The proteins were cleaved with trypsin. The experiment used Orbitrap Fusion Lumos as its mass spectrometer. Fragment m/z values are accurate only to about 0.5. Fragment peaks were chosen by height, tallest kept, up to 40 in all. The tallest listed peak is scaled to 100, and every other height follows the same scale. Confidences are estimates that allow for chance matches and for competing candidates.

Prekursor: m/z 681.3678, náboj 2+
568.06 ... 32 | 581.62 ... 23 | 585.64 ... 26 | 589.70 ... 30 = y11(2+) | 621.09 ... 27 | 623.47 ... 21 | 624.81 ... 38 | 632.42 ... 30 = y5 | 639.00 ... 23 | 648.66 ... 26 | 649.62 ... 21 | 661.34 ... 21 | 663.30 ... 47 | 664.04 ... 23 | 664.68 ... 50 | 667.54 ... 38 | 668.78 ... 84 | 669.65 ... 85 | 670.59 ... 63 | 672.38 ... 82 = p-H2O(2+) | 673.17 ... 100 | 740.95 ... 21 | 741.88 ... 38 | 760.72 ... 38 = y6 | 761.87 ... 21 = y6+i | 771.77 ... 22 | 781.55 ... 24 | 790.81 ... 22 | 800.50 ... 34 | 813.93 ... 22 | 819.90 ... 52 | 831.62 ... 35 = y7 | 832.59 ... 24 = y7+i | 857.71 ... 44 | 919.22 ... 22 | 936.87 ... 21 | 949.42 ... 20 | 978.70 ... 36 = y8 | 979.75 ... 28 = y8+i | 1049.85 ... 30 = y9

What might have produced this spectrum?
AIGAAFAQWLADK
Reliability: near certain

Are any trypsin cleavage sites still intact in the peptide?
Missed cleavages: none.

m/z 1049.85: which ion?
What appears at m/z 1049.85 is y9, namely the last 9 residues (AFAQWLADK), charge 1+.

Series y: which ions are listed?
y5, y6, y7, y8, y9 and y11.

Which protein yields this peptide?
phosphoglucomutase (alpha-D-glucose-1,6-bisphosphate-dependent) (SELMODRAFT_118454, D8SJK1), residues 47 to 59 (shared; other genes: 1).